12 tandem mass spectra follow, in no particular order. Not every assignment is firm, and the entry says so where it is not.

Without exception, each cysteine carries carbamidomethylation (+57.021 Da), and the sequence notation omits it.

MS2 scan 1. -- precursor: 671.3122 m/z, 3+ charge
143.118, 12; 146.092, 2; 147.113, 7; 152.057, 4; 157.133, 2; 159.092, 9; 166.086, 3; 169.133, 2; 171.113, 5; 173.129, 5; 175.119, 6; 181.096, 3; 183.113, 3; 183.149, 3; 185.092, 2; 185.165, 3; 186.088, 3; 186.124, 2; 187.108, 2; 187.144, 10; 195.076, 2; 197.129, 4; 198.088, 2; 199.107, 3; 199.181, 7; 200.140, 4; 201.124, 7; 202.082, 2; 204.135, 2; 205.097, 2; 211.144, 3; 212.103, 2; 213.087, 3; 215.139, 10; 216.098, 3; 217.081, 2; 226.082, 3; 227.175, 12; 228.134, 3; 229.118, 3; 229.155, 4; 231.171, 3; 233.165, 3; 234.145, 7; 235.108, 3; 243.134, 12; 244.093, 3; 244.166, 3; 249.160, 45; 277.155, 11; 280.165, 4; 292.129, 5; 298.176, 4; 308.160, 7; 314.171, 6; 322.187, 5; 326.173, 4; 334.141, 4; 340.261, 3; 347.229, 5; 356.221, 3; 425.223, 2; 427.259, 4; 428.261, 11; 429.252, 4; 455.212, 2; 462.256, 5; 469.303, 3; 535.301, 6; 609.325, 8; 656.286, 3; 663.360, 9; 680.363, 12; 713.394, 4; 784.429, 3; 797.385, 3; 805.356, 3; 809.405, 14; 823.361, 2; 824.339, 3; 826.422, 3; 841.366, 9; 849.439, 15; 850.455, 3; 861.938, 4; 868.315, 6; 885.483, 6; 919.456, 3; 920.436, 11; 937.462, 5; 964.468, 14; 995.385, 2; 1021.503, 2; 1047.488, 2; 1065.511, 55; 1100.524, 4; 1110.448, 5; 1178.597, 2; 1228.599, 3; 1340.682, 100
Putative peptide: (-17.03)-QTIENSQGAYQEAFDISK, probability 99%
Molecular formula: C87H130N22O33
Bonds covered: 14 of 17
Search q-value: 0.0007
Measured neutral mass: 2010.915 Da
Peak identities:
y1 +K 147.113
y2 +S 234.145
y3 +I 347.229
y4 +D 462.256
y5 +F 609.325
y6 +A 680.363
y7 +E 809.405
y8 +Q 937.462
y9 +Y 1100.524
b2 +(-17.03)-QT 213.087
b3 +I 326.173
b4 +E 455.212
b6 +NS 656.286
b8 +QG 841.366
y8-18 919.456
y8-17 920.436
b2-18 195.076
b3-18 308.160
b8-18 823.361
b8-17 824.339
a2 185.092
a3 298.176

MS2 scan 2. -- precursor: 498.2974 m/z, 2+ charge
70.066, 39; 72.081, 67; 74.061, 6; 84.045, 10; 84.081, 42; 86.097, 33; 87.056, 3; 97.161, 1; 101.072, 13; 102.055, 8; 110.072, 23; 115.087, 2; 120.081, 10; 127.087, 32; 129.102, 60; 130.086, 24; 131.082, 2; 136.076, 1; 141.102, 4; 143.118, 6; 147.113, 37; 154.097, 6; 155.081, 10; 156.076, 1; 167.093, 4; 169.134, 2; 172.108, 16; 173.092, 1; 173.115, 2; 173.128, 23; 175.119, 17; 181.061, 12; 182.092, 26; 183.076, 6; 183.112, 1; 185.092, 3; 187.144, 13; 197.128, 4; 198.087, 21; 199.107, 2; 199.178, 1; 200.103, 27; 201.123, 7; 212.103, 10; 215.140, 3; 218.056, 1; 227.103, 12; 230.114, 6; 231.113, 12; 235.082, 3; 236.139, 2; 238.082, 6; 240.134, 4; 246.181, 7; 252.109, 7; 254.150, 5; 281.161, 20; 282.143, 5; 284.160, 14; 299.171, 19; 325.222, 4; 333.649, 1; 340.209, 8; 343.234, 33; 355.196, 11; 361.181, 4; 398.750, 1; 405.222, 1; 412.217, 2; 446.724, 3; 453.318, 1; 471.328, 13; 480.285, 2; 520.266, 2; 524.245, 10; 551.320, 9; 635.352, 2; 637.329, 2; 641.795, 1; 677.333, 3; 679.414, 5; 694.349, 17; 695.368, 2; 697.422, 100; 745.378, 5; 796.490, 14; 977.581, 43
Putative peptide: QAVPEKPVK, probability 99%
Molecular formula: C45H78N12O13
Bonds covered: 6 of 8
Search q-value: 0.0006
Measured neutral mass: 994.580 Da
Peak identities:
y1 +K 147.113
y2 +V 246.181
y3 +P 343.234
y4 +K 471.328
y6 +PE 697.422
y7 +V 796.490
y7^2+ 398.750
b2 +QA 200.103
b3 +V 299.171
y1-18 129.102
y1-17 130.086
y3-18 325.222
y4-18 453.318
y6-18 679.414
y6-18^2+ 340.209
b2-18 182.092
b2-17 183.076
b3-18 281.161
b3-17 282.143
b6-18 635.352
a1 101.072
a2 172.108
int(VP-28) 169.134
int(VP) 197.128
int(PE-28) 199.107
int(PE) 227.103
int(PEK) 355.196
int(PEKPV) 551.320
imm P 70.066
imm V 72.081
imm E-18 84.045
imm K-17 84.081
imm E 102.055

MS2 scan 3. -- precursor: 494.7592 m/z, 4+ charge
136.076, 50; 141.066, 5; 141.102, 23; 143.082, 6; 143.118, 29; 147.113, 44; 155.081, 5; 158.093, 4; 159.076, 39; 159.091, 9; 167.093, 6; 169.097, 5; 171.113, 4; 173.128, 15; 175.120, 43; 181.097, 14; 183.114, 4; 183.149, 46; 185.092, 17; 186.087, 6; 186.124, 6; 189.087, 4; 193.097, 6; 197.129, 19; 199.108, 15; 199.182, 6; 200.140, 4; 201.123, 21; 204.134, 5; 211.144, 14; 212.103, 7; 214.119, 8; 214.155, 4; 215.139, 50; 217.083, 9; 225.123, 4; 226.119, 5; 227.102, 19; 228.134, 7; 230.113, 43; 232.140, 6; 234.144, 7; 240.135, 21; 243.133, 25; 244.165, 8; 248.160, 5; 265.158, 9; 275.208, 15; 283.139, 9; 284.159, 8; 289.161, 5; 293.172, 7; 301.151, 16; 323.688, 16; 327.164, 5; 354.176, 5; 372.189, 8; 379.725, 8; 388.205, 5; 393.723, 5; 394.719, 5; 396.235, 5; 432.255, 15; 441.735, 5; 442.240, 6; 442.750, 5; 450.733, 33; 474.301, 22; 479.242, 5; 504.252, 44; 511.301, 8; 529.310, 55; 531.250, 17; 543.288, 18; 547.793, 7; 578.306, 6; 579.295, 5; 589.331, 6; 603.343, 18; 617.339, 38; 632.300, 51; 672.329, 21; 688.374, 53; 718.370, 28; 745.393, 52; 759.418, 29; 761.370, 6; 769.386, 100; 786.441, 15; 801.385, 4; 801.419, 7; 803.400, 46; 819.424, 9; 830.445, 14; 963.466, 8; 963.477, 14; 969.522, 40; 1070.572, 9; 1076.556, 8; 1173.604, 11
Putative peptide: RKPEYEPIGSTDEAQKK, probability 99%
Molecular formula: C85H138N24O30
Bonds covered: 11 of 16
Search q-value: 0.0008
Measured neutral mass: 1975.008 Da
Peak identities:
y1 +K 147.113
y2 +K 275.208
y4 +AQ 474.301
y5 +E 603.343
y6 +D 718.370
y7 +T 819.424
y9 +GS 963.477
y10 +I 1076.556
y11 +P 1173.604
b4 511.301
b6 +YE 803.400
b7^2+ +P 450.733
b9 +IG 1070.572
b10^2+ +S 579.295
y5-18^2+ 293.172
y7-18 801.419
y11-18^2+ 578.306
b7-18^2+ 441.735
imm Y 136.076
b7-18^2+ iso1 442.240

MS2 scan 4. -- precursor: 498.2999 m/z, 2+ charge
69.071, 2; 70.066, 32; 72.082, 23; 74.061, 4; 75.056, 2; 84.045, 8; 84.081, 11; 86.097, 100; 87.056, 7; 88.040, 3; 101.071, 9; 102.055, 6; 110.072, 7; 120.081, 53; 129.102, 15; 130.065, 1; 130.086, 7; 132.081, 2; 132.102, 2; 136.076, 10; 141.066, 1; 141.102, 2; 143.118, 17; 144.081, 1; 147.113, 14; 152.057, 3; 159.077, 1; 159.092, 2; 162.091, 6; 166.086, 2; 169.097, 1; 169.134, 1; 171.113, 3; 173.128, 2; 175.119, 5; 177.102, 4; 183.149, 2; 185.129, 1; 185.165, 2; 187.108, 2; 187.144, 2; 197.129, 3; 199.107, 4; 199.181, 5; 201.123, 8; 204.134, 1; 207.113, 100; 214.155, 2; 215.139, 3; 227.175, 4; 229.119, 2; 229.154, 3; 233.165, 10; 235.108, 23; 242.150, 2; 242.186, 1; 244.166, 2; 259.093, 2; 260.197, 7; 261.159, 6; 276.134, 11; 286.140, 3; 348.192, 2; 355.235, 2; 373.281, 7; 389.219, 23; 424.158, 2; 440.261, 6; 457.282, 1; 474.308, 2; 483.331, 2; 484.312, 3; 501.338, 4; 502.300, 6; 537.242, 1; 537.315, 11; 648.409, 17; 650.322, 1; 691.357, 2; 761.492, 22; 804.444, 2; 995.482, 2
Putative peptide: SFLFQLLK, probability 99%
Molecular formula: C50H78N10O11
Bonds covered: 6 of 7
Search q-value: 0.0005
Measured neutral mass: 994.585 Da
Peak identities:
y1 +K 147.113
y2 +L 260.197
y3 +L 373.281
y4 +Q 501.338
y5 +F 648.409
y6 +L 761.492
b2 +SF 235.108
b3 +L 348.192
y1-18 129.102
y1-17 130.086
y2-18 242.186
y4-18 483.331
y4-17 484.312
a2 207.113
int(LL-28) 199.181
int(QL-28) 214.155
int(LL) 227.175
int(FL-28) 233.165
int(QL) 242.150
int(FL) 261.159
int(FQ) 276.134
int(QLL) 355.235
int(LFQ) 389.219
int(LFQL) 502.300
imm Q-17 84.045
imm K-17 84.081
imm L/I 86.097
imm Q 101.071
imm F 120.081

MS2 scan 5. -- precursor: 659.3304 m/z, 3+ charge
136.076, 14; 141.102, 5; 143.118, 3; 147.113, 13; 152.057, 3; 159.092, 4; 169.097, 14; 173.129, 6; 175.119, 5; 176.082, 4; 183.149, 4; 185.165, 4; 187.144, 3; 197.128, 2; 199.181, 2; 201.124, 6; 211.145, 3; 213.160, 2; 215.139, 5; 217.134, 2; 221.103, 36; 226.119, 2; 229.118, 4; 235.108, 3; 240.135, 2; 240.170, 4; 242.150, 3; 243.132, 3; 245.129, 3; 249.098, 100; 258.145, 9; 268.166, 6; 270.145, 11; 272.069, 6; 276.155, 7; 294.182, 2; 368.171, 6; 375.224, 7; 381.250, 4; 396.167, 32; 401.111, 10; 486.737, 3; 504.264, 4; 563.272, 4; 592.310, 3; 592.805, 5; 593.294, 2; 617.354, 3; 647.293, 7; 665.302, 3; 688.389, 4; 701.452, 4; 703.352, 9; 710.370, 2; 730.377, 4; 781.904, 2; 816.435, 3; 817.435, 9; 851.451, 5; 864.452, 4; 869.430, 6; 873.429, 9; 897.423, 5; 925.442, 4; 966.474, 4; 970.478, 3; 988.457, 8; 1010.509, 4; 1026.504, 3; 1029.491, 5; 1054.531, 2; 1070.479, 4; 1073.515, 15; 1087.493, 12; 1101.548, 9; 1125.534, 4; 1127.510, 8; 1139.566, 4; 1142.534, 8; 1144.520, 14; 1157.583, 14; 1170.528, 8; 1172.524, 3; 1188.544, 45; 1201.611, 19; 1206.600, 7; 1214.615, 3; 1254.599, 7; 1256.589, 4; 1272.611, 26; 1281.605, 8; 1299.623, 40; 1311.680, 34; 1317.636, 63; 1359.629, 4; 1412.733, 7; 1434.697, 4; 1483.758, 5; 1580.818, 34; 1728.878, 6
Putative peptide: YEFSNKGADIFLESLSR, probability 90%
Molecular formula: C89H134N22O29
Bonds covered: 4 of 16
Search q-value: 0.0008
Measured neutral mass: 1974.969 Da
Peak identities:
y1 +R 175.119
b8 897.423
b10 +DI 1125.534
b10^2+ 563.272
b11 +F 1272.611
y2-17 245.129
b11-18 1254.599
a8 869.430
imm Y 136.076

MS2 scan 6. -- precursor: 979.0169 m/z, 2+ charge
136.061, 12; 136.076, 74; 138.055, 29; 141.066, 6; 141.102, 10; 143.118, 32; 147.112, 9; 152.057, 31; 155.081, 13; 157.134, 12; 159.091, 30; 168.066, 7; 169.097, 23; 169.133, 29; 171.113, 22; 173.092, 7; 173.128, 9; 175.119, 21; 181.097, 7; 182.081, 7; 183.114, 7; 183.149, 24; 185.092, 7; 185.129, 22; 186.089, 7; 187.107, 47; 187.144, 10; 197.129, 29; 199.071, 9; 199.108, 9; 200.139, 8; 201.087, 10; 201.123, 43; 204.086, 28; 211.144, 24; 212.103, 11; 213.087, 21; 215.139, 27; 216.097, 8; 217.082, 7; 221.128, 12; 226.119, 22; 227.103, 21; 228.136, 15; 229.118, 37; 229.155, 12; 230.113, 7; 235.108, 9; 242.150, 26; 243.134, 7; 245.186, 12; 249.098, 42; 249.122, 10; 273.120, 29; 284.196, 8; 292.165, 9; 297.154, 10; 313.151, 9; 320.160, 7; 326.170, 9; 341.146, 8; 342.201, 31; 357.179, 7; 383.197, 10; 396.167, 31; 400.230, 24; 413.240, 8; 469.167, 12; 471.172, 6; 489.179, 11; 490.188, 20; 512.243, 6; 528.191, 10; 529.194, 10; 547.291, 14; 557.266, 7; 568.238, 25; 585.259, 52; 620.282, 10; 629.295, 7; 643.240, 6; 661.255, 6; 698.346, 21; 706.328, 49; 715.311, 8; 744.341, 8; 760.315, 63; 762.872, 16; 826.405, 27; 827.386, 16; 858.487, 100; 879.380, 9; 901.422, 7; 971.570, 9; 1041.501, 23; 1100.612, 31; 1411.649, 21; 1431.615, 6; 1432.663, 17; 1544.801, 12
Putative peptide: DLLASEDIEIPTLFPQR, probability 99%
Molecular formula: C88H141N21O29
Bonds covered: 10 of 16
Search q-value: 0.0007
Measured neutral mass: 1956.019 Da
Peak identities:
y1 +R 175.119
y3 +PQ 400.230
y4 +F 547.291
y7 +PTL 858.487
y8 +I 971.570
y9 +E 1100.612
y13 1544.801
b2 +DL 229.118
b3 +L 342.201
b4 +A 413.240
b7 +SED 744.341
a2 201.123

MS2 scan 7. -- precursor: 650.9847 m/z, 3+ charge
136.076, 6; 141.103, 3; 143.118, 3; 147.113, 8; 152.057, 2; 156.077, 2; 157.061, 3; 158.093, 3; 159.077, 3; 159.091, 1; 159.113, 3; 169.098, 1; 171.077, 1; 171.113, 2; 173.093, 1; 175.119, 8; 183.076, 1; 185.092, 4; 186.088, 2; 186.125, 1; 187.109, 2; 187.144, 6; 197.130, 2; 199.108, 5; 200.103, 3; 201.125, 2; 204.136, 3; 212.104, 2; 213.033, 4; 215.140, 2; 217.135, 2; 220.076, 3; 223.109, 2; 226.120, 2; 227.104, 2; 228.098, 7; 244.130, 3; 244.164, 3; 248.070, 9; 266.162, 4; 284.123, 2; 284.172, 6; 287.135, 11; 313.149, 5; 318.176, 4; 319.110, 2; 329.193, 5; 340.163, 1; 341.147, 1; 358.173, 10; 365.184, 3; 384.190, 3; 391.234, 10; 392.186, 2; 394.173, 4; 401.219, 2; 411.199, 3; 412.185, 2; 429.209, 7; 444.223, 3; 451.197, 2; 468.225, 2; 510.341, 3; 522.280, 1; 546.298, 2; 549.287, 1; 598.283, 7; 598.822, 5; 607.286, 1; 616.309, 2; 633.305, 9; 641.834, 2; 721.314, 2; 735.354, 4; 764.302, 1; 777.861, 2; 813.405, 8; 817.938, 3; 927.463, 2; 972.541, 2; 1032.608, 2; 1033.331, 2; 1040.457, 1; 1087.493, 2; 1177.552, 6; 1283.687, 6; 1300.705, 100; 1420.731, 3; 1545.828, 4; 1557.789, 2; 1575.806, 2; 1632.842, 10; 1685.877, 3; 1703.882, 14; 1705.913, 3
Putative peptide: SCASSSHENRPLDLLHK, probability 90%
Molecular formula: C80H131N27O28S
Bonds covered: 7 of 16
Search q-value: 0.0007
Measured neutral mass: 1949.932 Da
Peak identities:
y1 +K 147.113
y2 +H 284.172
y4 +LL 510.341
y13 1545.828
y14 +S 1632.842
y15 +A 1703.882
b2 +SC 248.070
b3 +A 319.110
b13^2+ 721.314
b14^2+ +L 777.861
y2-18 266.162
y15-18 1685.877
a2 220.076

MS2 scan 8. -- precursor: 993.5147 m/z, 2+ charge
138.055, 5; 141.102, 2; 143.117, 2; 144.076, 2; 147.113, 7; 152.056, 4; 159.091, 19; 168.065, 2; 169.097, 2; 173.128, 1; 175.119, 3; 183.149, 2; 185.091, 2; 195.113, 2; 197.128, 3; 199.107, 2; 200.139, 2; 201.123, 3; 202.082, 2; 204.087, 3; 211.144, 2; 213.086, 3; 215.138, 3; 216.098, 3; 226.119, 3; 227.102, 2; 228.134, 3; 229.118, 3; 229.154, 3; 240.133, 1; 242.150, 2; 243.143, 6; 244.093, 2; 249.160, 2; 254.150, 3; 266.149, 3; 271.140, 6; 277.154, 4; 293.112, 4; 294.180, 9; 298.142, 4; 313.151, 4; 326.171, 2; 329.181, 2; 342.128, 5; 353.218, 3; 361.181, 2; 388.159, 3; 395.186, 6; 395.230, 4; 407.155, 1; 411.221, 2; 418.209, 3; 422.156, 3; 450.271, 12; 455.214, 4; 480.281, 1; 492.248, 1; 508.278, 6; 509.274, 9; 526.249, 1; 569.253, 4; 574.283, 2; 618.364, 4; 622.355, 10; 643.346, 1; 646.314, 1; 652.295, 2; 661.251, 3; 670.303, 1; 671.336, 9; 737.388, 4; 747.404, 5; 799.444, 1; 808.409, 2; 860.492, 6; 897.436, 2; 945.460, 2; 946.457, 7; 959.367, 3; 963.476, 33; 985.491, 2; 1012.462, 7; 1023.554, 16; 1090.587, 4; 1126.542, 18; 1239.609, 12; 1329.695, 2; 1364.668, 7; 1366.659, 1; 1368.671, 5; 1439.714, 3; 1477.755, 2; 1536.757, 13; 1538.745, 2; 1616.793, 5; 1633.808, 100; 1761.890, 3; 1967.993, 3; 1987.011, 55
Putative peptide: (-17.03)-QLKPPAELYPEDINTFK, probability 99%
Molecular formula: C93H140N20O28
Bonds covered: 14 of 16
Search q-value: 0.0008
Measured neutral mass: 1985.015 Da
Peak identities:
y1 +K 147.113
y2 +F 294.180
y3 +T 395.230
y4 +N 509.274
y5 +I 622.355
y6 +D 737.388
y8 +PE 963.476
y9 +Y 1126.542
y10 +L 1239.609
y11 +E 1368.671
y12 +A 1439.714
y13 +P 1536.757
y14 +P 1633.808
y15 +K 1761.890
b3 +(-17.03)-QLK 353.218
b4 +P 450.271
b6 +PA 618.364
b7 +E 747.404
b8 +L 860.492
b9 +Y 1023.554
b12 +PED 1364.668
b13 +I 1477.755
y2-17 277.154
y4-17 492.248
y8-18 945.460
y8-17 946.457
y14-17 1616.793
y14-18^2+ 808.409
a2 197.128
int(PA-28) 141.102
int(PA) 169.097
int(PP) 195.113
int(PE-28) 199.107
int(IN-28) 200.139
int(DI-28) 201.123
int(NT) 216.098
int(PE) 227.102
int(IN) 228.134
int(DI) 229.118
int(PPA) 266.149
int(PAE) 298.142
int(INT) 329.181
int(PED) 342.128
int(PAEL) 411.221
int(PEDI) 455.214
int(PPAEL) 508.278
int(PEDIN) 569.253
int(PAELY) 574.283
int(PEDINT) 670.303
int(PPAELY) 671.336

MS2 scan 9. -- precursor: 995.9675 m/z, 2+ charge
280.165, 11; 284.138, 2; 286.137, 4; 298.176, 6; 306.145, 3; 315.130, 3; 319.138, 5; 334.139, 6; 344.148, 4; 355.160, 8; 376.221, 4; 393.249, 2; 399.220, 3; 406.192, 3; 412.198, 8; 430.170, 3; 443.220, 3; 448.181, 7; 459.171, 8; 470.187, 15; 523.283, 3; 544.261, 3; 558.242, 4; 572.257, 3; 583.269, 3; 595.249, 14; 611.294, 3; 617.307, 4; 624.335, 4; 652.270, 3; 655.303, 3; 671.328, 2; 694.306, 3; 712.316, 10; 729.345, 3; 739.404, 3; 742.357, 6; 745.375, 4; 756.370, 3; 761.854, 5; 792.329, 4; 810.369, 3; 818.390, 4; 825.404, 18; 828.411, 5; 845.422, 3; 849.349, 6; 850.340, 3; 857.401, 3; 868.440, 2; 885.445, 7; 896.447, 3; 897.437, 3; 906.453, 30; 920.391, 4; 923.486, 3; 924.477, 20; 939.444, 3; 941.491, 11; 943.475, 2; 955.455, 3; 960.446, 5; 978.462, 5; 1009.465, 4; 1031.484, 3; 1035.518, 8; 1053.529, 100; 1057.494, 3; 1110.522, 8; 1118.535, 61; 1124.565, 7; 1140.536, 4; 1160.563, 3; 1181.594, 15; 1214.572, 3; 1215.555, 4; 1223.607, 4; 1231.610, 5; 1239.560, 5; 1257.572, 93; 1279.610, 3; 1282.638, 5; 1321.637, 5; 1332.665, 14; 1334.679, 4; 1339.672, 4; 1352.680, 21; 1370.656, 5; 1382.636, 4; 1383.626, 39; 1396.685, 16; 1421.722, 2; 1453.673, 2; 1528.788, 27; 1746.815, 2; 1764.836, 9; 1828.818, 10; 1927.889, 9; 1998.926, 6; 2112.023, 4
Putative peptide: (+42.01)-SGFNFGGTGAPAGGFTFGTAK, probability 99%
Molecular formula: C91H127N23O28
Bonds covered: 13 of 20
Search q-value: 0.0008
Measured neutral mass: 1989.920 Da
Peak identities:
y4 376.221
y5 +F 523.283
y6 +T 624.335
y8 +GF 828.411
y9 +G 885.445
y11 +PA 1053.529
y12 +A 1124.565
y13 +G 1181.594
y14 +T 1282.638
y15 +G 1339.672
y16 +G 1396.685
b3 +(+42.01)-SGF 334.139
b4 +N 448.181
b5 +F 595.249
b6 +G 652.270
y10-17 939.444
y11-18 1035.518
y15-18 1321.637
b4-18 430.170
b8-18 792.329
b9-18 849.349
b9-17 850.340
b10-18 920.391
a3 306.145
int(GFN) 319.138

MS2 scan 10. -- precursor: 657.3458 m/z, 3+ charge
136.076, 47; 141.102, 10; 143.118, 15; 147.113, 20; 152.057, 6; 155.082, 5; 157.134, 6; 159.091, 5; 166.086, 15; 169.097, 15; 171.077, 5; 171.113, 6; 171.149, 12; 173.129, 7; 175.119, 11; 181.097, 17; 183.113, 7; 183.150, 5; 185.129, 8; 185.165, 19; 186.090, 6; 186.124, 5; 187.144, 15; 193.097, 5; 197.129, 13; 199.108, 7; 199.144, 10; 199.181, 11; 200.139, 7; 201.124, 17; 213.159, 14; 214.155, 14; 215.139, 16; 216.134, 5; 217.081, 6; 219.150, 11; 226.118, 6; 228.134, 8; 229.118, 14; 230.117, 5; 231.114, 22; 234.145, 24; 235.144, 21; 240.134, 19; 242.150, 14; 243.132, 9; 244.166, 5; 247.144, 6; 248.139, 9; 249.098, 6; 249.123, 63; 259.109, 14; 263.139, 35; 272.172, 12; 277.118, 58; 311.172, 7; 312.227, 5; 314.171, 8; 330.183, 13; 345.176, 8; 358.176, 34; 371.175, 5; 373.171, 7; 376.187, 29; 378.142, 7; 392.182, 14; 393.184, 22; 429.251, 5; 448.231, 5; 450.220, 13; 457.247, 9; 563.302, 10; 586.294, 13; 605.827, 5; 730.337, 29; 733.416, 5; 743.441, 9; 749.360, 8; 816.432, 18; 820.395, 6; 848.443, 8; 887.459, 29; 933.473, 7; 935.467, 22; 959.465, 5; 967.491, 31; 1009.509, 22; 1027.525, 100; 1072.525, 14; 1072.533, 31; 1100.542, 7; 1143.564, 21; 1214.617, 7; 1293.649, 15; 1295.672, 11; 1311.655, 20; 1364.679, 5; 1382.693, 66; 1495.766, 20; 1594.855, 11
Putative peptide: EFVVIAPAAHSDAVLSESK, probability 99%
Molecular formula: C88H140N22O29
Bonds covered: 14 of 18
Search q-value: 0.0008
Measured neutral mass: 1969.016 Da
Peak identities:
y1 +K 147.113
y2 +S 234.145
y4 +SE 450.220
y5 +L 563.302
y7 +AV 733.416
y8 +D 848.443
y9 +S 935.467
y10 +H 1072.525
y11 +A 1143.564
y13 +PA 1311.655
y14 +A 1382.693
y15 +I 1495.766
y16 +V 1594.855
b2 +EF 277.118
b3 +V 376.187
y2-18 216.134
y3-18 345.176
y13-18 1293.649
y14-18 1364.679
b2-18 259.109
b3-18 358.176
b4-18 457.247
a2 249.123
int(APA) 240.134
int(APAA) 311.172
int(VVI) 312.227
int(SDAV) 373.171

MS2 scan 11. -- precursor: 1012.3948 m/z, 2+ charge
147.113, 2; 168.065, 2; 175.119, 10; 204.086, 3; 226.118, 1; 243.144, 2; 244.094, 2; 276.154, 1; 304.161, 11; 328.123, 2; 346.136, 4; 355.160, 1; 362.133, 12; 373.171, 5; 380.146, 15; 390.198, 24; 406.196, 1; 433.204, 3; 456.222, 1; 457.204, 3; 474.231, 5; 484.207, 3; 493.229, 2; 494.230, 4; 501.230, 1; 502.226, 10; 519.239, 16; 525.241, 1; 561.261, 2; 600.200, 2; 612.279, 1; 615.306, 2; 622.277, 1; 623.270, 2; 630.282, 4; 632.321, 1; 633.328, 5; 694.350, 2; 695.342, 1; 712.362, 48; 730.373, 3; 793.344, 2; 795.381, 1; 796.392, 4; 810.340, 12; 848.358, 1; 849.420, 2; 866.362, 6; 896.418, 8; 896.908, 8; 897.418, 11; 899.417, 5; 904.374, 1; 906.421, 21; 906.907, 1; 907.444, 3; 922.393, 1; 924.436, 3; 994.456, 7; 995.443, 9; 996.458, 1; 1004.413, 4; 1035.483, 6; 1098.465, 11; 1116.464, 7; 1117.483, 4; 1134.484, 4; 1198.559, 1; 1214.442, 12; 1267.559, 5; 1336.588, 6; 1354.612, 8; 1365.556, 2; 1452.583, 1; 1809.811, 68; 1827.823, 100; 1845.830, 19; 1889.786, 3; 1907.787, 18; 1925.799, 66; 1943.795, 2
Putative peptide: no peptide assigned
Measured neutral mass: 2022.775 Da

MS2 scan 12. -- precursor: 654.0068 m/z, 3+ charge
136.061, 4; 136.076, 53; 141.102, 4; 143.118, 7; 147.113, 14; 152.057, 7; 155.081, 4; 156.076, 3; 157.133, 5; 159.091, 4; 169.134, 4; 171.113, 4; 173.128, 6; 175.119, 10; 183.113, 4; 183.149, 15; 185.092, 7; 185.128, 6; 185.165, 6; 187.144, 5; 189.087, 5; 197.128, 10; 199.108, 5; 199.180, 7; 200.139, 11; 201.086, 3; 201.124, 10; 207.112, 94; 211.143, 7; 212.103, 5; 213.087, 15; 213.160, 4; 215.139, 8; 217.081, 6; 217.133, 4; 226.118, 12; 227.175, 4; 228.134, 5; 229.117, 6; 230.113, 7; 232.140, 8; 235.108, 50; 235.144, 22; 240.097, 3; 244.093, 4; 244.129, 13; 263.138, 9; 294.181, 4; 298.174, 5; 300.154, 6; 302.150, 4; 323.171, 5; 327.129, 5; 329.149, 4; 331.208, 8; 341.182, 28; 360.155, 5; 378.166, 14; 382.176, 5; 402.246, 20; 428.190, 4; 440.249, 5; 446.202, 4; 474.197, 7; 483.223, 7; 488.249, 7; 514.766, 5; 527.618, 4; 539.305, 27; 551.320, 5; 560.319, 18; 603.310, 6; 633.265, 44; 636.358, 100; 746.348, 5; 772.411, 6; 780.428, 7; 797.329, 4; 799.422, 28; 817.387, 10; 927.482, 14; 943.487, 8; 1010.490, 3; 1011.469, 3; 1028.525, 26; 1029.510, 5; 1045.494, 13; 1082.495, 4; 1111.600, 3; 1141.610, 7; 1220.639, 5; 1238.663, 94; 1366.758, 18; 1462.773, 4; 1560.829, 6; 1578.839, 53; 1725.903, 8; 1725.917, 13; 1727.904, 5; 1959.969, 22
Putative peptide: no peptide assigned
Measured neutral mass: 1958.999 Da

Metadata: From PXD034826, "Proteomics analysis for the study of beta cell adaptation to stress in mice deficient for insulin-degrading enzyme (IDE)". The sample material stems from Mus musculus. The study asks how deficiency of insulin-degrading enzyme (IDE) affects protein homeostasis and the unfolded protein response in pancreatic beta cells. Islets from three IDE knockout and three wild-type non-obese diabetic (NOD) mice were compared by label-free proteomics, each sample injected three times. Islets (~100 per mouse) lysed in RIPA, ethanol-precipitated, reduced/alkylated (TCEP/CAA), trypsin digested; nanoLC on 50 cm C18 column, 180 min gradient, Q Exactive Plus, top-10 data-dependent HCD, triplicate injections. Proteolytic enzyme: trypsin. Fragments with a clear isotope pattern were recalculated as singly charged ions.